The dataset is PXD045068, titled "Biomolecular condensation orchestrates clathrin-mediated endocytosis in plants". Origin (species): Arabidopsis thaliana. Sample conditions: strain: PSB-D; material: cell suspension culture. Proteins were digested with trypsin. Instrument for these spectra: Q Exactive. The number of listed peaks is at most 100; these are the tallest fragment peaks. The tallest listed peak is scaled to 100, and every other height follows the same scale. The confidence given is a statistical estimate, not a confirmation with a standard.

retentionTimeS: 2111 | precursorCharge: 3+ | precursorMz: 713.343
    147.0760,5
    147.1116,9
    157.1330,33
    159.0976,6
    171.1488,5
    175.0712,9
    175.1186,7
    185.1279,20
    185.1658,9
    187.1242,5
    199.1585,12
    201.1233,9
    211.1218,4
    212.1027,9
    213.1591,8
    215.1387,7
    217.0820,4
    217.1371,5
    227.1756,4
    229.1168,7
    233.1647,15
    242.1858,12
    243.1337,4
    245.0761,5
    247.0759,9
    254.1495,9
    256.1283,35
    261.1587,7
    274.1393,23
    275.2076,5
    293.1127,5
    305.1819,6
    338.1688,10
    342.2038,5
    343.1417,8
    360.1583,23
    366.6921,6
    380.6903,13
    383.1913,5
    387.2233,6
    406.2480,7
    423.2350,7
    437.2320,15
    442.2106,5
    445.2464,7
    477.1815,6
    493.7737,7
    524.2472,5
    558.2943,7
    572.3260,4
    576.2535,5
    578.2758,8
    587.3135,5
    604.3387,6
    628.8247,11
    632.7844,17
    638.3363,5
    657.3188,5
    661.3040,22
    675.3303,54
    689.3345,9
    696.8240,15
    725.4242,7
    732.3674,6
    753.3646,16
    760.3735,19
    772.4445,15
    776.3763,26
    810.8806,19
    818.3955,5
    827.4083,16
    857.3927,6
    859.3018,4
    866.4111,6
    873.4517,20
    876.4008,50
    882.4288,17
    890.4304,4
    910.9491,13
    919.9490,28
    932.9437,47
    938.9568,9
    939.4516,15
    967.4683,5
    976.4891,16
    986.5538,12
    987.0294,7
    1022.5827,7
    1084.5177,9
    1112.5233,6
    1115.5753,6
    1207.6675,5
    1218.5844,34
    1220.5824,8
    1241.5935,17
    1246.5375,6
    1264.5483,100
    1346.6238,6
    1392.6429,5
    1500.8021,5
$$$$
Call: SSVLMDIKPWDDETDMKK (0.99)
Formula: C92H148N22O32S2
Bond coverage: 10 of 17
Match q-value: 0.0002
Precursor neutral mass: 2137.007 Da
Order not shown by the fragments: P9-D15
Peaks accounted for: a2+ (147.0760), y1+ (147.1116), b2+ (175.0712), b3-H2O+ (256.1283), b3+ (274.1393), y2+ (275.2076), int. LMD (360.1583), b4+ (387.2233), y3+ (406.2480), y10++ (632.7844), y11++ (696.8240), y12++ (753.3646), y13++ (810.8806), y14++ (876.4008), y15++ (932.9437), y10-H2O+ (1246.5375), y10+ (1264.5483), y11+ (1392.6429)
Looks chimeric with: ALSDHHVLLEGTLLKPNMVTPGSESAK [z=4] - b2+ (185.1279), y3+ (305.1819), b5+ (524.2472), y6+ (578.2758), b6+ (661.3040), y7+ (675.3303), b7+ (760.3735), y8+ (776.3763), b8+ (873.4517), b10+ (1115.5753)